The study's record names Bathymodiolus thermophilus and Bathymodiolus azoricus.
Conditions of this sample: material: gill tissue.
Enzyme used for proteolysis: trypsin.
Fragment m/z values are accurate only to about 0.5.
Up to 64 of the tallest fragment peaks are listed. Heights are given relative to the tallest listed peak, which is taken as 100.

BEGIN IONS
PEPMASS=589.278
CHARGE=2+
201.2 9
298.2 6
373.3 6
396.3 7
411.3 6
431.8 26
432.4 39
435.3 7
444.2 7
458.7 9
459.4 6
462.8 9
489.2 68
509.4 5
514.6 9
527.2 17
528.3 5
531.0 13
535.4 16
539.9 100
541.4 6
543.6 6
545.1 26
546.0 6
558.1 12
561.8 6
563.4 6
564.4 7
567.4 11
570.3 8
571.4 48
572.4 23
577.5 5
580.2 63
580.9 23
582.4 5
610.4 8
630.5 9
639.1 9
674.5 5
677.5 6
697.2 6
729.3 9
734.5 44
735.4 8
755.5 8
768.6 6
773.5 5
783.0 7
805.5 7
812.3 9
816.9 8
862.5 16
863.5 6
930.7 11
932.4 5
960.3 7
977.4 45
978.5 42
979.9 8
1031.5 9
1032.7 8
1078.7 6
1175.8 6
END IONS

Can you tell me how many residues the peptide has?
It has 11 residues.

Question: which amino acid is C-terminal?
Lysine, K.

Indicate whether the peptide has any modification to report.
No, none.

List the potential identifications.
VTDGAGHEYTK
Match probability: 0.99

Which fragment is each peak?
201.2 → b2
298.2 → b3-H2O
373.3 → b4
411.3 → y3
431.8 → y8++
444.2 → b5
489.2 → y9++
531.0 → y10-H2O++
539.9 → y10++
580.2 → p-H2O++
610.4 → a7
677.5 → y5
734.5 → y6
735.4 → y6 isotope
805.5 → y7
862.5 → y8
863.5 → y8 isotope
930.7 → b9
977.4 → y9
1031.5 → b10
1078.7 → y10

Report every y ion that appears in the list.
y3, y5, y6, y7, y8, y9 and y10.